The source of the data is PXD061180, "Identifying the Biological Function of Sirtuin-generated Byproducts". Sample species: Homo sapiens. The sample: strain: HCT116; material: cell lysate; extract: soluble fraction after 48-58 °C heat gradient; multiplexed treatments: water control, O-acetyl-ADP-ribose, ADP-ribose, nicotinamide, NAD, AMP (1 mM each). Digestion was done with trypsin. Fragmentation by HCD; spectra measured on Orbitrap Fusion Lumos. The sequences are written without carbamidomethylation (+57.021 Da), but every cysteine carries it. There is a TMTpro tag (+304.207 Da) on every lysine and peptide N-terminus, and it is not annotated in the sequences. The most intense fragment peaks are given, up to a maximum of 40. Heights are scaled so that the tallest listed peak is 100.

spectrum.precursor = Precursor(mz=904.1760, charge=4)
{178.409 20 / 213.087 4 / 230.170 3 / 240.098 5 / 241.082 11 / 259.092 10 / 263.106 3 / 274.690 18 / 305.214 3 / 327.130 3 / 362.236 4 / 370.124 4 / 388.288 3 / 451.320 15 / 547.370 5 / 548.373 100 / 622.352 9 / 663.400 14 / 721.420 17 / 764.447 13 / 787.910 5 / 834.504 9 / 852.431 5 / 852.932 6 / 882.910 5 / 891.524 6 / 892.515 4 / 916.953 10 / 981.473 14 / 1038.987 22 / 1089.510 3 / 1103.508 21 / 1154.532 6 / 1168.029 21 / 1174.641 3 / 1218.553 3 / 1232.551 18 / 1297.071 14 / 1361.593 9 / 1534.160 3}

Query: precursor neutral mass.
Take the m/z, subtract 1.00728, multiply what remains by 4, and you get 3612.675 Da.

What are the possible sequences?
{"GPYVLGPADREDEEEDEEEEEQTDPK": "99%"}

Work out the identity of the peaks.
213.087,int DP
241.082,int EE-H2O
259.092,int EE
274.690,y2 2+
305.214,intact tag
362.236,b1
451.320,y1
548.373,y2
622.352,b3
663.400,y3
721.420,b4
764.447,y4
787.910,b12 2+
834.504,b5
852.431,b13 2+
852.932,b13 2+ isotope
891.524,b6
916.953,b14 2+
981.473,b15 2+
1038.987,b16 2+
1103.508,b17 2+
1168.029,b18 2+
1174.641,b9
1232.551,b19 2+
1297.071,b20 2+
1361.593,b21 2+

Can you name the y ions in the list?
y1, y2, y3 and y4.

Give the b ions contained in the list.
b1, b3, b4, b5, b6, b9, b12, b13, b14, b15, b16, b17, b18, b19, b20 and b21.